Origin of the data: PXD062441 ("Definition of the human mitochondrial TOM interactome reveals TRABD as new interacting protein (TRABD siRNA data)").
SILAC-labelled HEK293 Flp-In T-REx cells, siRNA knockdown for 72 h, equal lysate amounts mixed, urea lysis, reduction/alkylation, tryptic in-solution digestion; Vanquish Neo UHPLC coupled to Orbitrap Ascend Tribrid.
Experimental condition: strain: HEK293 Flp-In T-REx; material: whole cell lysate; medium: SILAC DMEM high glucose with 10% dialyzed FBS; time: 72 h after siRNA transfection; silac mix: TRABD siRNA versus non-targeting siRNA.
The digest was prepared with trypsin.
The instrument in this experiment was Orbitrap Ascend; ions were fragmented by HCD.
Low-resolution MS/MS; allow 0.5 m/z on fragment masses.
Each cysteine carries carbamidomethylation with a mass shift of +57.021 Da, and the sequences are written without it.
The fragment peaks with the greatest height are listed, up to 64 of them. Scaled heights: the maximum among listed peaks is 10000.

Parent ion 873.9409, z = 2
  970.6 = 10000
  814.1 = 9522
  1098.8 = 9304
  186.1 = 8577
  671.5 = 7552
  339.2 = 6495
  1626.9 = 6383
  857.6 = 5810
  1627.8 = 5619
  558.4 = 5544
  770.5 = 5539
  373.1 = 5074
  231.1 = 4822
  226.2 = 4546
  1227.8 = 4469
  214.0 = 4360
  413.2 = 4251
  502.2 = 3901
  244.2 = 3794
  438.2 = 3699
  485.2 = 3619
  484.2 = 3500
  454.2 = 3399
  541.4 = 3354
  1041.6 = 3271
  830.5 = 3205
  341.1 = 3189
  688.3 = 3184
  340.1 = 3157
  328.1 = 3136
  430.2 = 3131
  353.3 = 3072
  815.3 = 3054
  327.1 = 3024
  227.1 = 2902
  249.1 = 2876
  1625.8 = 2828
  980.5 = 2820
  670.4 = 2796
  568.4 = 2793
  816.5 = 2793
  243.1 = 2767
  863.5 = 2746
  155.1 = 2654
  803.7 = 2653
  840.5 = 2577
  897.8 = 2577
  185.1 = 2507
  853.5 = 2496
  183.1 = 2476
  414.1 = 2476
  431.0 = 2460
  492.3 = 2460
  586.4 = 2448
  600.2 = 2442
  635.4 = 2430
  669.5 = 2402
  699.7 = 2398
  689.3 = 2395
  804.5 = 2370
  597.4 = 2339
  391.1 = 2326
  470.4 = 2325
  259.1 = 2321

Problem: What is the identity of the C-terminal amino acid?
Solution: Lysine (K)

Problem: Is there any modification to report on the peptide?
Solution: Yes. Mods: a heavy SILAC label on K15.

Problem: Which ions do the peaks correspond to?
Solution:
155.1 y1+
249.1 a2+
259.1 b2-H2O+
373.1 b3-H2O+
430.2 y3+
492.3 a4+
502.2 b4-H2O+
558.4 y4+
671.5 y5+
688.3 b6-H2O+
770.5 y6+
840.5 y7-NH3+
857.6 y7+
970.6 y8+
1041.6 y9+
1098.8 y10+
1227.8 y11+

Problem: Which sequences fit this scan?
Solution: EFNEEGALSVLQQFK[Label:13C(6)15N(2)]
Chance of being right: 0.98
Could also be: none

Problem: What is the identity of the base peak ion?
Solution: The signal at m/z 970.6 is annotated y8+: the last 8 residues (LSVLQQFK), charge 1+.

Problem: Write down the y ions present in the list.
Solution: y1, y3, y4, y5, y6, y7, y8, y9, y10 and y11.

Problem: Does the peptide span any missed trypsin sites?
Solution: No site was missed.